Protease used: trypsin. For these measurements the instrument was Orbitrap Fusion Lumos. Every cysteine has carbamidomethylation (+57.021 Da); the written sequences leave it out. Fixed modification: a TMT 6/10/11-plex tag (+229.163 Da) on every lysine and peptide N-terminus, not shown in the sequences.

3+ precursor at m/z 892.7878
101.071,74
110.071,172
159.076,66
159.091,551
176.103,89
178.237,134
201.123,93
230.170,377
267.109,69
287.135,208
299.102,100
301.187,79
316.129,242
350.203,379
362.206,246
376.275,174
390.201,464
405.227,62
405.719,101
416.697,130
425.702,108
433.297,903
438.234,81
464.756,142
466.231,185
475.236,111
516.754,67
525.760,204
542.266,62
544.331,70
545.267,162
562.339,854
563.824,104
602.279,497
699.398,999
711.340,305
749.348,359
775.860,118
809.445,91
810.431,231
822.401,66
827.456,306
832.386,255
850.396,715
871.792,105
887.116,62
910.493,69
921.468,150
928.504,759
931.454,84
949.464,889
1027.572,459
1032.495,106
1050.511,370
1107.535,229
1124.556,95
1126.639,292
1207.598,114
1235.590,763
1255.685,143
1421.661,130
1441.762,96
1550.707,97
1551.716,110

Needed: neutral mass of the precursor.
Evaluating 3 × (m/z − 1.00728) gives 2675.342 Da.

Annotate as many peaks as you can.
immonium Q (101.071), immonium H (110.071), internal TG (159.076), immonium W (159.091), internal TV (201.123), cleaved tag (230.170), internal HE (267.109), internal TGQ (287.135), internal WE (316.129), y(4)^2 (350.203), a(1) (362.206), y(1) (376.275), b(1) (390.201), y(5)-H2O^2 (405.227), y(5)-NH3^2 (405.719), y(2) (433.297), y(6)^2 (464.756), y(3)-H2O (544.331), y(3) (562.339), y(8)^2 (563.824), b(3) (602.279), y(4) (699.398), b(4) (749.348), y(5)-H2O (809.445), y(5)-NH3 (810.431), a(5) (822.401), y(5) (827.456), b(5)-H2O (832.386), b(5) (850.396), prec-NH3^3 (887.116), y(6)-H2O (910.493), a(6) (921.468), y(6) (928.504), b(6)-H2O (931.454), b(6) (949.464), y(7) (1027.572), b(7)-H2O (1032.495), b(7) (1050.511), b(8) (1107.535), y(8) (1126.639), a(9) (1207.598), b(9) (1235.590), y(9) (1255.685), b(10) (1421.661), y(10) (1441.762), b(11) (1550.707), b(11)+i (1551.716)

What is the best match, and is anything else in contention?
1. CPDFTVTGQWEVVTQHEGK [99%]

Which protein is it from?
Dimethylaniline monooxygenase [N-oxide-forming] (FMO1, A0ABI7WAA9), residues 116 to 134.

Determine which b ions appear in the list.
b1, b3, b4, b5, b6, b7, b8, b9, b10 and b11.